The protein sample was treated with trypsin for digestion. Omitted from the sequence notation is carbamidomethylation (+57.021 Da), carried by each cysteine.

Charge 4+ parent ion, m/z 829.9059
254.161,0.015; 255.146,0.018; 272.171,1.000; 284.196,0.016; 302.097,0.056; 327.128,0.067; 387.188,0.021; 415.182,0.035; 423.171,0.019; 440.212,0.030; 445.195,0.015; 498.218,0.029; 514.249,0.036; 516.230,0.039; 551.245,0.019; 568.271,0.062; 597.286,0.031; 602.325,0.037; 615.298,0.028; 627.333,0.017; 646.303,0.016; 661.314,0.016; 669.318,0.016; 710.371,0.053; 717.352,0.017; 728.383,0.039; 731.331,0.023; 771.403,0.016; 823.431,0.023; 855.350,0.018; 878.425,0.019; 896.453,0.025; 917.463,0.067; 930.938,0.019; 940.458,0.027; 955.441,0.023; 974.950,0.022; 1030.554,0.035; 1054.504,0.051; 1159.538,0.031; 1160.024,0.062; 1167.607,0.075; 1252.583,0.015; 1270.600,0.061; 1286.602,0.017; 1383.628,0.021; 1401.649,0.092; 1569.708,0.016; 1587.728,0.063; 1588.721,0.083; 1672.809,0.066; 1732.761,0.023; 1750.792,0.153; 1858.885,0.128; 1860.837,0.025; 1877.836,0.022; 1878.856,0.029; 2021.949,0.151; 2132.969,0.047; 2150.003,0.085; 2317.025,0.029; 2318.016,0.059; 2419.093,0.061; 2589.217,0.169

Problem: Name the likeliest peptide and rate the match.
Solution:
  VIADDLTPDNLQYWMTCLHLTVDSKDPR, firm, 99%

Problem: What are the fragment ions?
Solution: 272.171 y_2 +PR | 602.325 y_5 +SKD | 717.352 y_6 +D | 917.463 y_8 +TV | 1030.554 y_9 +L | 1672.809 y_14 | 1858.885 y_15 +W | 2021.949 y_16 +Y | 2589.217 y_21 | 284.196 b_3 +VIA | 514.249 b_5 +DD | 627.333 b_6 +L | 728.383 b_7 +T | 940.458 b_9 +PD | 1054.504 b_10 +N | 2150.003 b_18 | 1401.649 b_24 2+ | 254.161 y_2-H2O | 255.146 y_2-NH3 | 1286.602 y_21-NH3 2+ | 710.371 b_7-H2O | 2132.969 b_18-NH3 | 302.097 int ADD | 327.128 int PDN | 415.182 int IADD | 440.212 int PDNL | 445.195 int DDLT | 568.271 int PDNLQ | 731.331 int PDNLQY

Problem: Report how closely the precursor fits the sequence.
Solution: We calculate m/z 829.9049, so the error is +1.2 ppm.

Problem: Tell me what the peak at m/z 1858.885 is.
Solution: The m/z 1858.885 peak is y_15, meaning the last 15 residues (WMTCLHLTVDSKDPR), charge 1+.

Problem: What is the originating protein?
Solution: Uncharacterized protein (SMACR_03336, A0A8S8ZG01), residues 1513 to 1540.